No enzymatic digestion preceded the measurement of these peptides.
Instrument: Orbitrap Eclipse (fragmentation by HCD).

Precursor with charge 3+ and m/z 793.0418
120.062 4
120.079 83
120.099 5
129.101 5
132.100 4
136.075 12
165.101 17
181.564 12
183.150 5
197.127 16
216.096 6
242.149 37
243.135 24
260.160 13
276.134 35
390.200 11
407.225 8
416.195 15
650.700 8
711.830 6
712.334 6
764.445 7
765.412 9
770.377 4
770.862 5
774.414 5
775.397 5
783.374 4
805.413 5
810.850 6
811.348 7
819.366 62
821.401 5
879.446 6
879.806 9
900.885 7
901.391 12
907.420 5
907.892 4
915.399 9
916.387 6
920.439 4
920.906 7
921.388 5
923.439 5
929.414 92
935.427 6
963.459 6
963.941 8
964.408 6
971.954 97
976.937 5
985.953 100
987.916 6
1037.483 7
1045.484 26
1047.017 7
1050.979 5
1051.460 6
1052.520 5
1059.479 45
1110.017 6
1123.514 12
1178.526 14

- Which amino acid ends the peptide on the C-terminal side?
  It is leucine or isoleucine (L/I).

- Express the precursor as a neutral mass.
  The neutral mass is 2376.104 Da, from (m/z − 1.00728) × 3.

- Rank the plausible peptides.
  NTRATNYNAGDRSTDYGIFQI 99%

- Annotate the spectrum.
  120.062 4 ?
120.079 83 immonium F
120.099 5 ?
129.101 5 ?
132.100 4 y1
136.075 12 immonium Y
165.101 17 ?
181.564 12 ?
183.150 5 ?
197.127 16 ?
216.096 6 b2
242.149 37 y2-H2O
243.135 24 y2-NH3
260.160 13 y2
276.134 35 int. FQ
390.200 11 y3-NH3
407.225 8 y3
416.195 15 ?
650.700 8 ?
711.830 6 ?
712.334 6 ?
764.445 7 ?
765.412 9 ?
770.377 4 ?
770.862 5 ?
774.414 5 ?
775.397 5 ?
783.374 4 ?
805.413 5 ?
810.850 6 b15-NH3^2+
811.348 7 b15-NH3^2+ M+1
819.366 62 b15^2+
821.401 5 b7
879.446 6 ?
879.806 9 ?
900.885 7 b16^2+
901.391 12 b16^2+ M+1
907.420 5 ?
907.892 4 ?
915.399 9 ?
916.387 6 ?
920.439 4 ?
920.906 7 b17-NH3^2+
921.388 5 ?
923.439 5 ?
929.414 92 b17^2+
935.427 6 b8
963.459 6 ?
963.941 8 ?
964.408 6 ?
971.954 97 ?
976.937 5 b18-H2O^2+
985.953 100 b18^2+
987.916 6 ?
1037.483 7 ?
1045.484 26 b10-H2O
1047.017 7 ?
1050.979 5 b19-NH3^2+
1051.460 6 ?
1052.520 5 ?
1059.479 45 b19^2+
1110.017 6 ?
1123.514 12 b20^2+
1178.526 14 b11

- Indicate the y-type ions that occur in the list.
  y1, y2 and y3.

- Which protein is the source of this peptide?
  Lysozyme C (LYZ, P61626), residues 57 to 77.

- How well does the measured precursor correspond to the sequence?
  Expected m/z 793.0438; deviation -2.5 ppm.